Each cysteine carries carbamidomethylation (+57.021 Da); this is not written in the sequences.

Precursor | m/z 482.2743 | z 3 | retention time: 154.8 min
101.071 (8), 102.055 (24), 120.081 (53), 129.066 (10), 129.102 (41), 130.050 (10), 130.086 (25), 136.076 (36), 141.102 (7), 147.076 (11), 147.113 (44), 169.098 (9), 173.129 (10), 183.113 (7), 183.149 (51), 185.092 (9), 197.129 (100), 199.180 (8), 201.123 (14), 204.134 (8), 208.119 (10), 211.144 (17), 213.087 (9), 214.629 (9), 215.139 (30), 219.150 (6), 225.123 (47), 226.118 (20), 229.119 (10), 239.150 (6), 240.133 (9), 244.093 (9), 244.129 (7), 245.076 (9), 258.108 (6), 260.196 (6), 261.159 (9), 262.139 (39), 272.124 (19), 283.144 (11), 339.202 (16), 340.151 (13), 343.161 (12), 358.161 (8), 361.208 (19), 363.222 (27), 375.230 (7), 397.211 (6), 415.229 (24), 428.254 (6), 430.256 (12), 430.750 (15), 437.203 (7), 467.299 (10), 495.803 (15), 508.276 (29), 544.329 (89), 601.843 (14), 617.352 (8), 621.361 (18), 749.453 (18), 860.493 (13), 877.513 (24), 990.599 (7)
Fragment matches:
101.071 → Q immonium
102.055 → a1
120.081 → F immonium
129.102 → y1-H2O
130.086 → y1-NH3
147.113 → y1
183.149 → internal PI-CO
185.092 → internal DP-CO
201.123 → internal LD-CO
211.144 → internal PI
213.087 → internal DP
215.139 → a2
225.123 → b2-H2O
229.119 → internal LD
244.129 → y2-H2O
261.159 → internal LF
262.139 → y2
339.202 → internal PIQ
340.151 → b3-H2O
358.161 → b3
361.208 → y3
363.222 → y9+++
375.230 → y6++
430.256 → y7-H2O++
430.750 → y7-NH3++
437.203 → b4-H2O
467.299 → internal PIQK
495.803 → y8++
508.276 → y4
544.329 → y9++
601.843 → y10++
621.361 → y5
749.453 → y6
860.493 → y7-NH3
877.513 → y7
990.599 → y8
Candidates:
1. ELDPIQKLFVDK (high)
Modifications: none
Precursor mass error: +2.6 ppm
Backbone bonds with an ion: 10 of 11
Source protein: ATP synthase peripheral stalk subunit F6, mitochondrial (ATP5PF, P18859)

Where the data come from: The sample was prepared from Homo sapiens. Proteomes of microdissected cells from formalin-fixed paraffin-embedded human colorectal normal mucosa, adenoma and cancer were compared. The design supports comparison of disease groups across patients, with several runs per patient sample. Experimental condition: material: colorectal tissue, microdissected cells (FFPE); clinical group: adenoma. Digestion of the proteins employed trypsin. The fragments were produced by HCD.